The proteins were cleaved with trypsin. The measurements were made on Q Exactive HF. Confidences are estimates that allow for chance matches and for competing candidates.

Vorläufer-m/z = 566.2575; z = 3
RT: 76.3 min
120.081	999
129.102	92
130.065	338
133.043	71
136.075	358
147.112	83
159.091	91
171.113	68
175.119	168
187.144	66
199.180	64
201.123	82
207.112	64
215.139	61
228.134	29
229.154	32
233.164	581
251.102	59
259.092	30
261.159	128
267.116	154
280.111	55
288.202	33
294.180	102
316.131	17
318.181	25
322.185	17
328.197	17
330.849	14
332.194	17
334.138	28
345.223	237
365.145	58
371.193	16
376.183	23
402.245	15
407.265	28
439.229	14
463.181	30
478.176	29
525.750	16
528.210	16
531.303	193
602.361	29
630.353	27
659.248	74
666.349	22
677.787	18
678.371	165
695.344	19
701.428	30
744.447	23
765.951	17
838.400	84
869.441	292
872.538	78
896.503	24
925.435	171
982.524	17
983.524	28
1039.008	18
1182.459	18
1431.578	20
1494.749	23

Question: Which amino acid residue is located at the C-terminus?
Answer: R (arginine).

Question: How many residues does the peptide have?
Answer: Number of residues: 13.

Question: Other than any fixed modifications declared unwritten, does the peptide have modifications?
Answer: The answer is yes: carbamidomethylation on C8.

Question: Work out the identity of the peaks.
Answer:
175.119 → y1 +R
288.202 → y2 +L
345.223 → y3 +G
531.303 → y4 +W
678.371 → y5 +F
838.400 → y6 +C[Carbamidomethyl]
925.435 → y7 +S
659.248 → b5
328.197 → y3-NH3
478.176 → b4-H2O
267.116 → a2
171.113 → int GL
201.123 → int LS
251.102 → int YS
365.145 → int YSN
528.210 → int YSNY
120.081 → Imm-F
133.043 → Imm-C(cam)
136.075 → Imm-Y
159.091 → Imm-W

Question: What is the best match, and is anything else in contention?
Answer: MYSNYLSC[Carbamidomethyl]FWGLR (prob. 99%)

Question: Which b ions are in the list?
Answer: b5.

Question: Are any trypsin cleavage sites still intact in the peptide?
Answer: Missed sites: 0.